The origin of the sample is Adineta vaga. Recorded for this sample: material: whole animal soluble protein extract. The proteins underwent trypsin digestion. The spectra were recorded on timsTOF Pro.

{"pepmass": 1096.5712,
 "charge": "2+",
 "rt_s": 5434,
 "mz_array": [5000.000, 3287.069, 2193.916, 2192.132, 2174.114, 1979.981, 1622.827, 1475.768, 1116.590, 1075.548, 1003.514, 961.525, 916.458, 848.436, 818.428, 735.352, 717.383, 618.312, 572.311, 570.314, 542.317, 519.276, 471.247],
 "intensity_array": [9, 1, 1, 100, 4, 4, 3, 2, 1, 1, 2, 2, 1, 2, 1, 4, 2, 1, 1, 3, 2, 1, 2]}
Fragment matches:
mz,ion
519.276,y(4)
735.352,y(6) +SE
848.436,y(7) +L
961.525,y(8) +L
1475.768,y(13)
1622.827,y(14) +F
1979.981,y(17) +EEV
471.247,b(4)
570.314,b(5) +V
717.383,b(6) +F
818.428,b(7) +T
1003.514,b(9) +NA
1116.590,b(10) +I
542.317,a(5)
2192.132,parent
Sequence: LVEEVFTNAIDLLSEEDKK [99%]
Chemical formula: C97H158N22O35
Calculated mass: 2191.1260 Da
Error: +0.8 ppm
Cleavages seen: 11 of 18
Neutral mass: 2191.128 Da